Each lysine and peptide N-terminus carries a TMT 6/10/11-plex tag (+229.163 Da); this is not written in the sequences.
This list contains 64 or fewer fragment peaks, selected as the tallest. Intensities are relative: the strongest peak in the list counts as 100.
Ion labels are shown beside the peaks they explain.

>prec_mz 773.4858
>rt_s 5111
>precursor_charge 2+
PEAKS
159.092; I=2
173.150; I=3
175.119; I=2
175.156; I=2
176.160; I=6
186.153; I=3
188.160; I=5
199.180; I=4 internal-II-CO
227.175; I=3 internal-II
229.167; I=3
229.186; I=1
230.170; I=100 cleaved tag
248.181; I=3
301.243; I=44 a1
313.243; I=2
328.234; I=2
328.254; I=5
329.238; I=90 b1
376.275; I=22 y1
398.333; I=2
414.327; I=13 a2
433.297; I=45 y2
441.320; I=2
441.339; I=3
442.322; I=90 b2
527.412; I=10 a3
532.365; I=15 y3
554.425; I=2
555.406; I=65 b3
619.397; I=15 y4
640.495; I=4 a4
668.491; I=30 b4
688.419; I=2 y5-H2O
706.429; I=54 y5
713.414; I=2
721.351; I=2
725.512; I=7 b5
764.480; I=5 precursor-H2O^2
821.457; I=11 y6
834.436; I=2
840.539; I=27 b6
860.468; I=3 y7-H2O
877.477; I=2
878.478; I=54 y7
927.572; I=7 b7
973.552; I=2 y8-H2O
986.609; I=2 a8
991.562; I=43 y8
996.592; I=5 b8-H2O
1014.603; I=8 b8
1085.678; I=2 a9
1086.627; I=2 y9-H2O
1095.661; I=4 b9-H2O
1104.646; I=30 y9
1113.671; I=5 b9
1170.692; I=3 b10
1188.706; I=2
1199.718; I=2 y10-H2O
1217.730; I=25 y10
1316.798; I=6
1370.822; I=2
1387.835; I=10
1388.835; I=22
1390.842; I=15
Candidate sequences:
1. VIILGDSSVGK - confident
Mods: only the fixed ones
Elemental formula: C64[13C]8H126N14[15N]2O20
Calculated mass: 1544.9543 Da
Precursor error: +1.8 ppm
Intensity explained: 88%
Taxon: Drosophila melanogaster
Measured neutral mass: 1544.957 Da
Residues whose order the peaks leave open: none

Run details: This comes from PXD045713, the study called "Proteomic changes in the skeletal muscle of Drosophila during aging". The sample was prepared from Drosophila melanogaster. Experimental condition: run type: fraction series; strain: w1118; material: thorax (skeletal muscle), male; mixed conditions: age 1 week and 8 weeks; fraction: 9. Cleavage enzyme: trypsin. MS2 spectra: HCD, acquired on Orbitrap Fusion.